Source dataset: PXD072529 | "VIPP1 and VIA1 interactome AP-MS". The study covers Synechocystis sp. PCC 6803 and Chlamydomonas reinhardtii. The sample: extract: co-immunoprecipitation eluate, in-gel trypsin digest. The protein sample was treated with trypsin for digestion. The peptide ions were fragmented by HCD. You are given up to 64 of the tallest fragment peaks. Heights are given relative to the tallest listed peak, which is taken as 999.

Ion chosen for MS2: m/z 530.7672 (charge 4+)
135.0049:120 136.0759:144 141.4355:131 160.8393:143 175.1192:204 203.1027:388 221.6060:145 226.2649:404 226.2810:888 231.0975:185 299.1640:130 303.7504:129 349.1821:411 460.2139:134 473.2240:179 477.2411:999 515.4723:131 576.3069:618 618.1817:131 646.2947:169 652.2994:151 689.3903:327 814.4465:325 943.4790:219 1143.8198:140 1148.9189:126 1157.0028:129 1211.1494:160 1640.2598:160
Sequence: TEELNKEVASNSELVQSSR
Conf.: 0.90
Molecular formula: C86H146N26O36
Monoisotopic mass: 2119.0393 Da
Mass error: +0.2 ppm
Matched intensity: 49%
Bonds covered: 8 of 18
Neutral mass: 2119.040 Da
What each peak is: y1 175.1192 | a2 203.1027 | b2 231.0975 | y3 349.1821 | y4-NH3 460.2139 | b4 473.2240 | y4 477.2411 | y5 576.3069 | y6 689.3903 | b8 943.4790